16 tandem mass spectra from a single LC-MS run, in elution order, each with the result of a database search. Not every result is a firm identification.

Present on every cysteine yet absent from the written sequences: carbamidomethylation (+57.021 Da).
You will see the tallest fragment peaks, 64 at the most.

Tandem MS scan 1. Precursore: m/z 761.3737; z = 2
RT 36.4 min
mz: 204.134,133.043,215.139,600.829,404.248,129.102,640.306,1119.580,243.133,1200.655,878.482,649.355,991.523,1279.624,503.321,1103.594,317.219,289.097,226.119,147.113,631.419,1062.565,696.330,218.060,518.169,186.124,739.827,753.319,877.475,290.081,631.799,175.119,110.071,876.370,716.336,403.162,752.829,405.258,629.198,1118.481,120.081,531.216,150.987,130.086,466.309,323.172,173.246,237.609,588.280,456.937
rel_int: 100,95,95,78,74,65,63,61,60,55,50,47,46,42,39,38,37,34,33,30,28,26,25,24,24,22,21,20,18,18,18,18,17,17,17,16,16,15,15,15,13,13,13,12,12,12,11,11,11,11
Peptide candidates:
  LECGANDMKVSLGK [99%]
Formula: C62H108N18O22S2 | Backbone bonds with an ion: 11 of 13 | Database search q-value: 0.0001 | Source protein: Uromodulin (UMOD, P07911) | Stretches of unproven order: L1-E2, D7-M8
Fragment annotation: y1-H2O 129.10; y1-NH3 130.09; Imm-C(cam) 133.04; y1 147.11; y2-H2O 186.12; y2 204.13; a2 215.14; int(CG) 218.06; b2 243.13; int(CGA) 289.10; int(EC) 290.08; y3 317.22; b3 403.16; y4 404.25; y5 503.32; b5 531.22; y6 631.42; y12-NH3++ 631.80; y12++ 640.31; y13-NH3++ 696.33; y8 877.48; y9 991.52; y10 1062.57; b10 1118.48; y11 1119.58; y12 1279.62

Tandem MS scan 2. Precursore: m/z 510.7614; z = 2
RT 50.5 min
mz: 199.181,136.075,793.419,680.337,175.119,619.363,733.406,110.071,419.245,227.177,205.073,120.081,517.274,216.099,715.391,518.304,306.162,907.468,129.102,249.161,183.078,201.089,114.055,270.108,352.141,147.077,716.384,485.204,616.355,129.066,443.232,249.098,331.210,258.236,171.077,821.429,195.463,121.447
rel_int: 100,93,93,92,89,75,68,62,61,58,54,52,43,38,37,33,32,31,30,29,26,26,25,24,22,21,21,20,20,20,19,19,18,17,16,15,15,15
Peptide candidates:
  (ac)-ASSNTVLMR [99%]
Formula: C41H73N13O15S | Backbone bonds with an ion: 8 of 8 | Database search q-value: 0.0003 | Source protein: 3'(2'),5'-bisphosphate nucleotidase 1 (BPNT1, O95861) | Stretches of unproven order: none
Fragment annotation: b1 114.06; y1 175.12; b2-H2O 183.08; b2 201.09; b3-H2O 270.11; y2 306.16; y3 419.25; b5-H2O 485.20; y4 518.30; y5 619.36; y6-H2O 715.39; y6-NH3 716.38; y6 733.41; y8 907.47

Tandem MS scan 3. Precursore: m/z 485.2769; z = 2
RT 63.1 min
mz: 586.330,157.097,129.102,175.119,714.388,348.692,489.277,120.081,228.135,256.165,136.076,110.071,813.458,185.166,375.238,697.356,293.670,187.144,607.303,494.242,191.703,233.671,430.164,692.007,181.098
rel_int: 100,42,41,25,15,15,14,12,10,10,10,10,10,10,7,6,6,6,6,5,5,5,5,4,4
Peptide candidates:
  VGGLGPKADR [90%]
Formula: C41H72N14O13 | Backbone bonds with an ion: 4 of 9 | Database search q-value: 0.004 | Source protein: Gamma-tubulin complex component 6 (TUBGCP6, Q96RT7) | Stretches of unproven order: V1-G2, G3-G5, K7-D9
Fragment annotation: a2 129.10; b2 157.10; y1 175.12; int(GGL) 228.14; y5++ 293.67; y4 489.28; y5 586.33; y8 813.46

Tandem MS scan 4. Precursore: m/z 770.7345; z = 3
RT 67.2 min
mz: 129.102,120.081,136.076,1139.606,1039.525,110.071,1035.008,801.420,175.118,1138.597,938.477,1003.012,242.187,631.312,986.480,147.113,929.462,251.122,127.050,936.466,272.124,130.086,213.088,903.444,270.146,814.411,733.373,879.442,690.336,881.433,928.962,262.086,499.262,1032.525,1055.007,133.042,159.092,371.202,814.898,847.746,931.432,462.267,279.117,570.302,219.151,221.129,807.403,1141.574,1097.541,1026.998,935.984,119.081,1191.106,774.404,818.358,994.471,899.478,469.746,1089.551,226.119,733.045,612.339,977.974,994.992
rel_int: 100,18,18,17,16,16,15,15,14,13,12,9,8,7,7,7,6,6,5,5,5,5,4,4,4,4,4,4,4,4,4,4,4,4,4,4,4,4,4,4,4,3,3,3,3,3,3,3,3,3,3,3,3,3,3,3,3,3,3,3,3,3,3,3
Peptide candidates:
  IKPDGSSLM(ox)NIVTHGIGENGVR [90%]
Formula: C97H164N30O33S | Backbone bonds with an ion: 9 of 21 | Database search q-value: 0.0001 | Source protein: Low-density lipoprotein receptor-related protein 2 (LRP2, P98164) | Stretches of unproven order: I1-K2, G5-I11, G15-I16, G17-V21
Fragment annotation: Imm-H 110.07; y1 175.12; b2 242.19; y9++ 469.75; y6 631.31; y20+++ 690.34; y8 801.42; y18++ 928.96; y18++ M+1 929.46; y9 938.48; y19-NH3++ 977.97; y19++ 986.48; y20-CH4SO++ 1003.01; y20++ 1035.01; y10 1039.53; y11 1138.60; y11 M+1 1139.61

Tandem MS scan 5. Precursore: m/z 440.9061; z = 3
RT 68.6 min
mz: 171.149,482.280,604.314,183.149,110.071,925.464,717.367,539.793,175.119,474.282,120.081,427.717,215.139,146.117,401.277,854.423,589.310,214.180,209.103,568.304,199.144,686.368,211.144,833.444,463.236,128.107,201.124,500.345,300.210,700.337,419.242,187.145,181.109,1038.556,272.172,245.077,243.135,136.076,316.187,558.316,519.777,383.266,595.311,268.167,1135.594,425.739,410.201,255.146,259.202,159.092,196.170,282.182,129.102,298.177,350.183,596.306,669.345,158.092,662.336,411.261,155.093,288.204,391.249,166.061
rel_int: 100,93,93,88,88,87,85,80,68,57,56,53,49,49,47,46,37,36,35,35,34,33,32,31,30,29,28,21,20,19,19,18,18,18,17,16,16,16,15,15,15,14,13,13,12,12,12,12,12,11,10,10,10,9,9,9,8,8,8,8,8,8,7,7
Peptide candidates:
  LEDLFQRFPR [99%]
Formula: C61H93N17O16 | Backbone bonds with an ion: 7 of 9 | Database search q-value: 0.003 | Source protein: Lysophospholipase D GDPD3 (GDPD3, Q7L5L3) | Stretches of unproven order: F5-R7
Fragment annotation: Imm-F 120.08; y1-NH3 158.09; y1 175.12; a2 215.14; b2 243.14; y2-NH3 255.15; y2 272.17; y3 419.24; y6++ 425.74; y7++ 482.28; y8++ 539.79; y4-NH3 558.32; y9-H2O++ 595.31; y9++ 604.31; y5-NH3 686.37; y6-NH3 833.44

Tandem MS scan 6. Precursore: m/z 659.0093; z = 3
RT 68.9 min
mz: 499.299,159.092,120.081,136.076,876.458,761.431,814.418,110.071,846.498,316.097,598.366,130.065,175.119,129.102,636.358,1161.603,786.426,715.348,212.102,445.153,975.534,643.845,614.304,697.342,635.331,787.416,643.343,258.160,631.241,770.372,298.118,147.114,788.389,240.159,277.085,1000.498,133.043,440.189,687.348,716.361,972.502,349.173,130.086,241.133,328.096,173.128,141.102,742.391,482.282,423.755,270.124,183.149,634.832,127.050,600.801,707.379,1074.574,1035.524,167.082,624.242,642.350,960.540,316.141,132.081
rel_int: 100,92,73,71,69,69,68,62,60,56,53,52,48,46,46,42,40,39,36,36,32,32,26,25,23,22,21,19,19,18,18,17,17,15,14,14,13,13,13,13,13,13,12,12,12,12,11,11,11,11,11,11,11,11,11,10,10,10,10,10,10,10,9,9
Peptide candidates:
  TRGNANTVWVDYPNIVR [99%]
Formula: C87H135N27O26 | Backbone bonds with an ion: 9 of 16 | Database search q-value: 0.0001 | Source protein: Pyruvate kinase PKLR (PKLR, P30613) | Stretches of unproven order: T1-R2, G3-N6, P13-V16
Fragment annotation: Imm-Y 136.08; Imm-W 159.09; y1 175.12; b2-NH3 241.13; b2 258.16; b7-H2O++ 349.17; y5 598.37; b6 614.30; b7-H2O 697.34; b7 715.35; y6 761.43; a8 786.43; b8 814.42; y7 876.46; a9 972.50; y8 975.53; b9 1000.50; y9 1161.60

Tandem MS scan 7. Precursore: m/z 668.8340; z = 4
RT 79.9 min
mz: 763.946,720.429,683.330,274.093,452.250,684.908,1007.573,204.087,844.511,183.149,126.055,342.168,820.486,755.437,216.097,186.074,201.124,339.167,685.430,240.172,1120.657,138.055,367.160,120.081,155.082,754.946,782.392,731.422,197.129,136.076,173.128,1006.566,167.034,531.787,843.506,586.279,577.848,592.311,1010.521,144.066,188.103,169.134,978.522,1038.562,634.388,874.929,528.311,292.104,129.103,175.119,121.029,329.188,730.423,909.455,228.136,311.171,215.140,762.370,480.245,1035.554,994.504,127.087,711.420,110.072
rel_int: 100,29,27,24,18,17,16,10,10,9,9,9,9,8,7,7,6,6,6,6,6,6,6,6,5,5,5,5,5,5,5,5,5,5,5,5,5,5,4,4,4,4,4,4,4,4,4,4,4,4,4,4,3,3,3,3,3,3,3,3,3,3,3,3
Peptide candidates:
  QGPVNLLSDPEQGVEVTGQYEREK [60%]
Fragment annotation: y1-H2O 129.10; Imm-Y 136.08; b6-NH3 592.31; y15++ 874.93; y7 909.46

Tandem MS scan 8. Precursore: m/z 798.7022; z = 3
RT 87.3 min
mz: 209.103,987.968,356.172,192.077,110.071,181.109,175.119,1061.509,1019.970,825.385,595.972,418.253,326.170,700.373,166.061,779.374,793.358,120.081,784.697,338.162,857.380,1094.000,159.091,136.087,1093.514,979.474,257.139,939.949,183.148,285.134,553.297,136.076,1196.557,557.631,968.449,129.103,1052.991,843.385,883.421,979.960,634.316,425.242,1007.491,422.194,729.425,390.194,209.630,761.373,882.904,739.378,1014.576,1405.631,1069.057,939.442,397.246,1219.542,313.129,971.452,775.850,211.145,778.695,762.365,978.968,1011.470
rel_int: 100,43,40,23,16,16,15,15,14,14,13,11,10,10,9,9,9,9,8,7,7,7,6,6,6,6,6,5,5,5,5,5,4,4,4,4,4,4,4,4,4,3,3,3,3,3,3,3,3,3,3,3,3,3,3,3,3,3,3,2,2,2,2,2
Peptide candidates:
  AHFPLDVQWNDLDYM(ox)DSRR [90%]
Formula: C105H152N30O33S | Backbone bonds with an ion: 7 of 18 | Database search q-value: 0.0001 | Source protein: Lysosomal alpha-glucosidase (GAA, P10253) | Stretches of unproven order: A1-H2, L5-D6, V7-D13, Y14-D16, S17-R18
Fragment annotation: Imm-H 110.07; Imm-F 120.08; Imm-Y 136.08; Imm-W 159.09; y1 175.12; a2 181.11; int(PL-CO) 183.15; b2 209.10; y3++ 209.63; int(PL) 211.15; int(HF-CO) 257.14; int(HF) 285.13; int(PLD) 326.17; b3-H2O 338.16; b3 356.17; y6-CH4SO++ 390.19; y3 418.25; y6++ 422.19; int(PLDV) 425.24; int(PLDVQ) 553.30; int(PLDVQW) 739.38; y13-CH4SO++ 825.39; y6 843.39; y13++ 857.38; y15-CH4SO++ 939.44; y15-CH4SO++ M+1 939.95; y15++ 971.45; y16-CH4SO++ 987.97; y8-CH4SO 1007.49; y16++ 1019.97; y17-CH4SO++ 1061.51; y17++ 1093.51

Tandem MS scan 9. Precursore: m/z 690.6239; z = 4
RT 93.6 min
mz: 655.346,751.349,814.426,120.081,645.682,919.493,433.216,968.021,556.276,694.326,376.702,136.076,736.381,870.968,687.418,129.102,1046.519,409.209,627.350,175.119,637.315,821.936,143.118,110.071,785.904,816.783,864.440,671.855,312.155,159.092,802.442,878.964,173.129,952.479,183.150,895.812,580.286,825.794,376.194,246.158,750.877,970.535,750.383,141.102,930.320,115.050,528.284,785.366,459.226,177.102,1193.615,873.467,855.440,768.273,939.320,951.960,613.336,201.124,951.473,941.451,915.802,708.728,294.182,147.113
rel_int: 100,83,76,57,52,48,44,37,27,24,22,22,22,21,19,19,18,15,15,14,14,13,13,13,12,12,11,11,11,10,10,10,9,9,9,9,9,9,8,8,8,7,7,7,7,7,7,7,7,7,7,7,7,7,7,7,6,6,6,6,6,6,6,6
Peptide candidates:
  GLPPVDFVPPIGVESREPADAAIREK [90%]
Formula: C124H199N33O38 | Backbone bonds with an ion: 11 of 25 | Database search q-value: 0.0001 | Source protein: Mannosyl-oligosaccharide 1,2-alpha-mannosidase IA (MAN1A1, P33908) | Stretches of unproven order: G1-V8, S15-E17, P18-A19, A21-E25
Fragment annotation: Imm-F 120.08; y1-H2O 129.10; a2 143.12; y1 147.11; int(PPV) 294.18; int(PVD) 312.16; int(PPVD) 409.21; int(PVDF) 459.23; int(PPVDF) 556.28; y17+++ 613.34; y18+++ 645.68; int(PPVDFV) 655.35; y12++ 671.86; y6 687.42; y13++ 736.38; y14++ 785.90; y7 802.44; y15++ 814.43; y16++ 870.97; y17++ 919.49; y18++ 968.02; y9 970.54

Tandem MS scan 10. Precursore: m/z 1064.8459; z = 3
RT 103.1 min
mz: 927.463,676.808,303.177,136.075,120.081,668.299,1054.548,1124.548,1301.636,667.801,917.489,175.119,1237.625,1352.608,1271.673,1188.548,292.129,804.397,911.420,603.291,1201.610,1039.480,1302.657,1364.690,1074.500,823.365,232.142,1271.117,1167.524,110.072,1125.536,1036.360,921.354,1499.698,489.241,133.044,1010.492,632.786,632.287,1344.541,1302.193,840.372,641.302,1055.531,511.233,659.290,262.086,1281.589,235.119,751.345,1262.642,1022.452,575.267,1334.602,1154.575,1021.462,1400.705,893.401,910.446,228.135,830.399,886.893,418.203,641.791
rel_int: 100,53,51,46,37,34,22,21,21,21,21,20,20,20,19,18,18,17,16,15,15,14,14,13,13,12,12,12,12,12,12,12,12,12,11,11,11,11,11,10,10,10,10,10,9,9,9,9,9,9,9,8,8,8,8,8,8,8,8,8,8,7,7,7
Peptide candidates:
  FCGSSLPHELLSSDNALYFHLYSEHLR [90%]
Formula: C144H210N38O43S | Backbone bonds with an ion: 7 of 26 | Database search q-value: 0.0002 | Source protein: Cubilin (CUBN, O60494) | Stretches of unproven order: F1-L6, P7-L17, Y22-L26
Fragment annotation: Imm-H 110.07; Imm-F 120.08; Imm-C(cam) 133.04; Imm-Y 136.08; y1 175.12; y6 804.40; y7 917.49; y8 1054.55; y9 1201.61; y21++ 1271.12; y10 1364.69

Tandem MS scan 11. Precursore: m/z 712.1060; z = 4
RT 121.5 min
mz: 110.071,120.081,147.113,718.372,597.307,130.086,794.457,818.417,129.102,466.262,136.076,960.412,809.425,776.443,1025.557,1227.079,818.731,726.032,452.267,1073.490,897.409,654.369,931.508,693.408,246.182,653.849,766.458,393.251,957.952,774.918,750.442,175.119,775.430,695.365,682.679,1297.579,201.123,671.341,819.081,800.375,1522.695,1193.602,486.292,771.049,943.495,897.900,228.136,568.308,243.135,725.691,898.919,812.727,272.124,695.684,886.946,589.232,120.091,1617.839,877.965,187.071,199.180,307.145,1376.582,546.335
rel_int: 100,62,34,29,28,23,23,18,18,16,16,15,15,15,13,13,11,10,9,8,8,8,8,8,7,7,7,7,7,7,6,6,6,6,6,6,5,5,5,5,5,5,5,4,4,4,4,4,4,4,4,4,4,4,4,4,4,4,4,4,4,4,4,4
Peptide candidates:
  LRLYFTHFDLELSHLCEYDFVK [99%]
Formula: C134H193N31O36S | Backbone bonds with an ion: 16 of 21 | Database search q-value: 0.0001 | Source protein: Mannan-binding lectin serine protease 2 (MASP2, O00187) | Stretches of unproven order: L1-Y4, F8-D9, Y18-D19
Fragment annotation: Imm-H 110.07; Imm-F 120.08; y1-H2O 129.10; y1-NH3 130.09; Imm-Y 136.08; y1 147.11; int(LS) 201.12; int(LE) 243.14; y2 246.18; y3 393.25; b7++ 466.26; b4 546.34; b9++ 597.31; b10++ 653.85; y5 671.34; b16+++ 682.68; b5 693.41; b11++ 718.37; b17+++ 725.69; b17+++ M+1 726.03; a6 766.46; b12++ 774.92; b6-H2O 776.44; b6 794.46; y6 800.38; b13-H2O++ 809.43; b13++ 818.42; b14-H2O++ 877.97; b14++ 886.95; b7 931.51; b15++ 943.50; y15++ 957.95; y7 960.41; y8 1073.49; b9 1193.60; b19++ 1227.08; y10 1297.58; y12-NH3 1522.70; b13-H2O 1617.84

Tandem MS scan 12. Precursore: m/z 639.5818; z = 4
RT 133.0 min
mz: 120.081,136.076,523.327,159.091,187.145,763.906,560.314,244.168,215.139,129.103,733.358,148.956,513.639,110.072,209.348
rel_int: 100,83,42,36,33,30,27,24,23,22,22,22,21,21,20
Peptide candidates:
  LTTLVDADAEAFTAYLEAM(ox)RLPK [60%]
Fragment annotation: Imm-F 120.08; y1-H2O 129.10; Imm-Y 136.08; a2 187.15; b2 215.14; y2 244.17; y13++ 763.91

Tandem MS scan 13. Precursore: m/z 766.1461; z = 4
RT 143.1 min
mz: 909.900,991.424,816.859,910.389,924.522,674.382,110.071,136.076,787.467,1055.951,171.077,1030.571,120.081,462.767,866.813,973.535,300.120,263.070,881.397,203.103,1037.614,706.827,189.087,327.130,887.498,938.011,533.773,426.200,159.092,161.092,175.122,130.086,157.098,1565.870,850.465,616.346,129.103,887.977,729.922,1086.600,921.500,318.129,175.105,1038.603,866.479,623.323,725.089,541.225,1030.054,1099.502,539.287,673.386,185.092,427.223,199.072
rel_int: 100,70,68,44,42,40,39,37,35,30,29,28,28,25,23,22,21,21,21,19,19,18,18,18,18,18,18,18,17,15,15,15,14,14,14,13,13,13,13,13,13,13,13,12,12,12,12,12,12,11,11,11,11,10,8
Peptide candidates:
  TTM(ox)DPNDVILATHASVDNLLHLSGLLER [90%]
Formula: C131H217N37O45S | Backbone bonds with an ion: 13 of 27 | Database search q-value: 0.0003 | Source protein: Beta-1,4-glucuronyltransferase 1 (B4GAT1, O43505) | Stretches of unproven order: M3-D4, P5-V8, H13-A14, S15-L19, S23-E27
Fragment annotation: Imm-H 110.07; a2 175.11; y1 175.12; b2-H2O 185.09; b2 203.10; int(DPN) 327.13; int(PNDV) 426.20; y8++ 462.77; int(PNDVI) 539.29; y6 674.38; y7 787.47; y24+++ 866.48; y24+++ M+1 866.81; y16++ 887.50; y8 924.52; y17++ 938.01; y18++ 973.54; y19++ 1030.05; y9 1037.61; y20++ 1086.60; b10-NH3 1099.50; y14 1565.87

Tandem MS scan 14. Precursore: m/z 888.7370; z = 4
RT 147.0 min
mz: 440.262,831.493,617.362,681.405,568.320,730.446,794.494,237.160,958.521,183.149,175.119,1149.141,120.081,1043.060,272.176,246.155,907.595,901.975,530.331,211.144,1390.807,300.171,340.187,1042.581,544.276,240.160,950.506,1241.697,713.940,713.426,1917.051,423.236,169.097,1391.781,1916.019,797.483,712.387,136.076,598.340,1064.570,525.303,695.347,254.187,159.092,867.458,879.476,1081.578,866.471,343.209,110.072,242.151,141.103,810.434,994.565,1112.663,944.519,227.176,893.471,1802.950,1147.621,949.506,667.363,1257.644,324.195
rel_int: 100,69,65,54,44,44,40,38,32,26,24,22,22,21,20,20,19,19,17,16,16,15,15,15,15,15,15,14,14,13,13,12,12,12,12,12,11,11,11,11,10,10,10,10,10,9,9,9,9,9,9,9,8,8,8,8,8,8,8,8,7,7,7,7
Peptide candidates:
  WLLNGQPLSM(ox)VPPDPHHLLPDGTLLLLQPPAR [90%]
Formula: C164H259N43O43S | Backbone bonds with an ion: 11 of 31 | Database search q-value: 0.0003 | Source protein: Roundabout homolog 4 (ROBO4, Q8WZ75) | Stretches of unproven order: W1-L2, L3-Q6, P7-V11, P12-L19, P20-L25
Fragment annotation: Imm-H 110.07; Imm-W 159.09; y1 175.12; y2 246.16; a2 272.18; b2 300.17; y3 343.21; y4-NH3 423.24; y4 440.26; int(PLSM(ox)V) 544.28; y5 568.32; y6 681.41; b6-NH3 695.35; b6 712.39; y7 794.49; y21++ 1149.14; b23-H2O++ 1257.64; y13 1390.81

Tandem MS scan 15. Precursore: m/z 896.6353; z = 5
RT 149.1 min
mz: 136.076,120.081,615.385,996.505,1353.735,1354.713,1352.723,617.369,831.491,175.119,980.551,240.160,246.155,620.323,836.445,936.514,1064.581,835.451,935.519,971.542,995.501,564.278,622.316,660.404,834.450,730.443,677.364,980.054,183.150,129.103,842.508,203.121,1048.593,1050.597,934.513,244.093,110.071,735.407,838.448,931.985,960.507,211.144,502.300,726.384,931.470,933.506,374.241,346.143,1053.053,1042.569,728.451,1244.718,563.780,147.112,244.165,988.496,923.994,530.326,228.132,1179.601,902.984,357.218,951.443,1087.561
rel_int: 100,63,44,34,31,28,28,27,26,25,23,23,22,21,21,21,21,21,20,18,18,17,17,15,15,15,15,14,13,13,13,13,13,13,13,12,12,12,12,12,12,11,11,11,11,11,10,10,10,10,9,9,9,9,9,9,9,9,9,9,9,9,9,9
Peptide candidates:
  IGYPDDIVSNDNKLNNEYLELNYKEDEYFENIIQNLK [60%]
Fragment annotation: Imm-F 120.08; y1-H2O 129.10; Imm-Y 136.08; y1 147.11; y3-NH3 357.22; y3 374.24; y4 502.30; y5 615.39; y7 842.51; b17++ 951.44; y8 971.54

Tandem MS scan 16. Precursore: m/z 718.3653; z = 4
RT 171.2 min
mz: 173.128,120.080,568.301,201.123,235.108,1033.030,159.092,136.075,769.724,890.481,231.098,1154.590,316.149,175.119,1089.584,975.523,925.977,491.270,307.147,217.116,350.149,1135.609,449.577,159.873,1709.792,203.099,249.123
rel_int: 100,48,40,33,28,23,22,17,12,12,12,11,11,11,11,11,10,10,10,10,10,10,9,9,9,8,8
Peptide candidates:
  SLDFTELDVAAEKIDRFMQAVTGWK [90%]
Formula: C129H200N32O40S | Backbone bonds with an ion: 9 of 24 | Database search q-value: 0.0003 | Source protein: Angiotensinogen (AGT, P01019) | Stretches of unproven order: S1-L2, F4-T5, A11-V21, T22-K25
Fragment annotation: Imm-F 120.08; Imm-W 159.09; a2 173.13; b2 201.12; int(TE) 231.10; int(FT) 249.12; b3 316.15; y4 491.27; y20+++ 769.72; y15++ 890.48; y16++ 925.98; y17++ 975.52; y18++ 1033.03; y19++ 1089.58

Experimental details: Species sampled: Homo sapiens. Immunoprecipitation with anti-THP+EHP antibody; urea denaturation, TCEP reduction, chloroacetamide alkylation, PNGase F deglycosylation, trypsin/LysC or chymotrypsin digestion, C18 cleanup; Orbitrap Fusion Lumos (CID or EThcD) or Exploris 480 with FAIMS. Sample details: material: urine; method: Orbitrap Exploris 480, FAIMS 3 compensation voltages, 180 min gradient. The protease here was trypsin. Frag. method: HCD.